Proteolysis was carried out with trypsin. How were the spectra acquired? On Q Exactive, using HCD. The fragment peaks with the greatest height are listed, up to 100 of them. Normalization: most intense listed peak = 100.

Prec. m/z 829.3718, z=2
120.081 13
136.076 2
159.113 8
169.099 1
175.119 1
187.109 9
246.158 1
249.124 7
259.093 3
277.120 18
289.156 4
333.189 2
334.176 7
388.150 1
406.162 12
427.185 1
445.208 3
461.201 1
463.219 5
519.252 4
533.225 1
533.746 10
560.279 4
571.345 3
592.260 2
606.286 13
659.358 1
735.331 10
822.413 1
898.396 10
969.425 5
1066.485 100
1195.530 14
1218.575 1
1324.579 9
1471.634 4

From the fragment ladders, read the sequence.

The neutral mass of the precursor (m/z 829.3718, 2+) is 1656.729 Da.

The y ladder begins at 19.018 (water plus a proton) and is read from the C-terminus:
y1 175.119: +156.101 = R
y2 246.158: +71.039 = A
y3 333.189: +87.031 = S
y ion 519.252: +186.063 = a gap that fits W, or A + D, or E + G (order open)
y ion 606.286: +87.034 = S
y ion 735.331: +129.045 = E
y ion 898.396: +163.065 = Y
y ion 969.425: +71.029 = A
y ion 1066.485: +97.060 = P
y ion 1195.530: +129.045 = E
y ion 1324.579: +129.049 = E
y ion 1471.634: +147.055 = F
Last y ion to whole peptide (MH+): 186.10 = a gap that fits S + V (order open)

With a proton (1.007) as the starting point, the b ladder from the N-terminus reads:
b2 187.109: +186.102 = a gap that fits S + V (order open)
b3 334.176: +147.067 = F
b4 463.219: +129.043 = E
b5 592.260: +129.041 = E

Result: {186.102}FEEPAYES{186.063}SAR, incomplete where a mass is shown.

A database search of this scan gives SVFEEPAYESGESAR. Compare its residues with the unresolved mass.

186.102: SV, 186.100 by calculation
186.063: GE, 186.064 by calculation
Its calculated mass is 1656.727 Da, and the precursor gives 1656.729.

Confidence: 0.99
Fragment assignments:
imm F: 120.081
imm Y: 136.076
a2+: 159.113
b2-H2O+: 169.099
y1+: 175.119
b2+: 187.109
y2+: 246.158
int. FE-CO: 249.124
int. EE: 259.093
int. FE: 277.120
y3+: 333.189
b3+: 334.176
int. FEE-H2O: 388.150
int. FEE: 406.162
int. EEPA: 427.185
b4-H2O+: 445.208
int. EPAY: 461.201
b4+: 463.219
y5+: 519.252
y10++: 533.746
b5+: 592.260
y6+: 606.286
y7+: 735.331
y8+: 898.396
y9+: 969.425
y10+: 1066.485
y11+: 1195.530
y12+: 1324.579
y13+: 1471.634